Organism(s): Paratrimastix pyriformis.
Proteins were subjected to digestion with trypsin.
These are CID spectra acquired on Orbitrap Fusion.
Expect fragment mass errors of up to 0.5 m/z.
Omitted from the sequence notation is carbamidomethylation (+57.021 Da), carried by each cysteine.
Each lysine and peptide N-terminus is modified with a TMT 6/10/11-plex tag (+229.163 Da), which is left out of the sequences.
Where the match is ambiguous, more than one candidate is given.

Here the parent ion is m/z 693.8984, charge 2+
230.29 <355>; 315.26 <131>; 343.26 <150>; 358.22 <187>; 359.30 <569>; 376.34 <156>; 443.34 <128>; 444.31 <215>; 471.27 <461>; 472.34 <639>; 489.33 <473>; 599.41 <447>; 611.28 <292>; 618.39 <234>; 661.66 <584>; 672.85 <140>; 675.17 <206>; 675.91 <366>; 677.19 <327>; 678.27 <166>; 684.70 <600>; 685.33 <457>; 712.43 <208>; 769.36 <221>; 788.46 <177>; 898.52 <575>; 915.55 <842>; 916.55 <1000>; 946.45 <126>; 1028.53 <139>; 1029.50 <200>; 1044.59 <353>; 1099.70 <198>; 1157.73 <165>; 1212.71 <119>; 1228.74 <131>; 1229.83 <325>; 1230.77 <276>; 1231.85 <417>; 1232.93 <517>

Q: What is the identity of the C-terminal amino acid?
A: R, arginine.

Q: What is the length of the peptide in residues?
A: Residues: 10.

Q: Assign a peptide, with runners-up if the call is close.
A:
1. LQQLGESNLR	near certain

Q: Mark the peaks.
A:
  315.26 a1
  343.26 b1
  443.34 a2
  471.27 b2
  489.33 y4
  599.41 b3
  618.39 y5
  684.70 prec-H2O²⁺
  712.43 b4
  769.36 b5
  788.46 y7
  898.52 b6
  916.55 y8
  1044.59 y9
  1099.70 b8
  1212.71 b9